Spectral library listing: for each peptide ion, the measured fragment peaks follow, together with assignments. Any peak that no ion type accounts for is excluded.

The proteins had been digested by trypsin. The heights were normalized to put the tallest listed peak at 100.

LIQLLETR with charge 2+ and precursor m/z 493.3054
74.06	8	immonium T
84.04	9	immonium E-H2O
86.10	100	immonium L/I
101.07	13	immonium Q
102.05	3	immonium E
158.09	1	y1-NH3
175.12	5	y1
199.18	33	a2
214.16	1	internal IQ-CO
227.18	5	b2
242.15	4	internal IQ
259.14	1	y2-NH3
276.17	12	y2
355.23	5	b3
405.21	3	y3
518.29	8	y4
631.38	11	y5
742.41	3	y6-NH3
759.44	16	y6
Chance of being right: 0.99